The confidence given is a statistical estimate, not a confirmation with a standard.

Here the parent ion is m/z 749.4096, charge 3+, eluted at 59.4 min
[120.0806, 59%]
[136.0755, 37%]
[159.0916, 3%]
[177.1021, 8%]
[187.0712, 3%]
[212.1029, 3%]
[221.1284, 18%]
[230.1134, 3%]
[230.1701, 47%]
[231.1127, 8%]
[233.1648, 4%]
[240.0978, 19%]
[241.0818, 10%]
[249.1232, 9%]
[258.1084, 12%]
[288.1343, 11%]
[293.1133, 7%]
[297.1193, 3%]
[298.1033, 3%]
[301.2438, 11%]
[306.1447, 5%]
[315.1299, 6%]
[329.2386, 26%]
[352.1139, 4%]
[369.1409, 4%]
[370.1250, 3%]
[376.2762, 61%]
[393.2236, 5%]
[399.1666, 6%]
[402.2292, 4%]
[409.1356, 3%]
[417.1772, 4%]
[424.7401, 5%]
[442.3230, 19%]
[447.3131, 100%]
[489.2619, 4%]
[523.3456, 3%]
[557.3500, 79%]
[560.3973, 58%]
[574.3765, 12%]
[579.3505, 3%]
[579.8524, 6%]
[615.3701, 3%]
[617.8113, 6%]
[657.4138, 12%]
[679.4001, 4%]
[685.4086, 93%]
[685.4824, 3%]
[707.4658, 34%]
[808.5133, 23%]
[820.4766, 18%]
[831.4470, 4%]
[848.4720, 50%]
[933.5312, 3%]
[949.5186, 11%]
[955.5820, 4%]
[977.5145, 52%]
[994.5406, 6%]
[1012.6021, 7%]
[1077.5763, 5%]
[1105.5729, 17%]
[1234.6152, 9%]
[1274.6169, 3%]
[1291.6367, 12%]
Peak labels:
447.3131: y(2)
685.4086: b(4)
557.3500: b(3)
376.2762: y(1)
120.0806: imm. F
560.3973: y(3)
977.5145: b(6)
848.4720: b(5)
230.1701: cleaved tag
136.0755: imm. Y
707.4658: y(4)
329.2386: b(1)
808.5133: y(5)
442.3230: b(2)
240.0978: internal EQ-H2O
221.1284: internal FT-CO
820.4766: a(5)
1105.5729: b(7)
258.1084: internal EQ
1291.6367: b(9)
657.4138: a(4)
949.5186: a(6)
288.1343: internal GFT-H2O
301.2438: a(1)
1234.6152: b(8)
249.1232: internal FT
231.1127: internal FT-H2O
1012.6021: y(7)
293.1133: internal YE
315.1299: internal QEG
306.1447: internal GFT
1077.5763: a(7)
955.5820: y(6)
831.4470: b(5)-NH3
1274.6169: b(9)-NH3
297.1193: internal QEG-H2O
230.1134: internal EQ-CO
187.0712: internal EG
Leading candidate: [+229.1629]-VLDQYEQEGFTFLAK[+229.1629]
Certainty: 99%
Next best: none close
Modifications: a TMT 6/10/11-plex tag on the N-terminus and a TMT 6/10/11-plex tag on K15; Molecular formula: C99[13C]8H162N20[15N]2O30; Calculated monoisotopic mass: 2245.2036 Da; Explained intensity: 88%; Order not fixed by the main ion series: none

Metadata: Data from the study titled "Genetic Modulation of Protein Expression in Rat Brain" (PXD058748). Sampled organism(s): Rattus norvegicus. Conditions of this sample: material: whole brain. Enzyme used for proteolysis: trypsin. Recorded with HCD fragmentation (instrument: Orbitrap Fusion).